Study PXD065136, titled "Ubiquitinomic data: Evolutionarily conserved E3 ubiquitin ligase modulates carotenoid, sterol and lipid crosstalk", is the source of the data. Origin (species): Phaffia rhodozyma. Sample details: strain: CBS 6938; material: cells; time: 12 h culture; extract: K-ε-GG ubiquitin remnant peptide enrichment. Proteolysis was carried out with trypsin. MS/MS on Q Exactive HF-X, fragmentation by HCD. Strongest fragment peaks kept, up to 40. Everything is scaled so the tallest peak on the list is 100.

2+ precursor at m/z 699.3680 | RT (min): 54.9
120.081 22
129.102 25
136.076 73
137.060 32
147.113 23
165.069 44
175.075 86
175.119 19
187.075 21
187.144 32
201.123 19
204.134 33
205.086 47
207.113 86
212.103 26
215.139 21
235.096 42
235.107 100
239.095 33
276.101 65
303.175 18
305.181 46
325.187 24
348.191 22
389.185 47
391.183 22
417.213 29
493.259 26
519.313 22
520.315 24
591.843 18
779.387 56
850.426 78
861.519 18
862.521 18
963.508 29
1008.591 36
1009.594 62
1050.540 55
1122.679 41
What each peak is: y1 (147.113), y3 (305.181), y5 (493.259), y8 (779.387), y9 (850.426), y10 (963.508), y11 (1050.540), b2 (235.107), b3 (348.191), y1-18 (129.102), b4-18 (417.213), a2 (207.113), int(LS) (201.123), immonium Y (136.076)
Candidate peptides:
* AYLSLASAQTSASK (prob. 99%)
PTMs: none
Molecular formula: C60H100N16O22
Calculated mass: 1396.7198 Da
Mass error: +1.2 ppm
Matched intensity: 43%
Bonds covered: 8 of 13
Taxon: Phaffia rhodozyma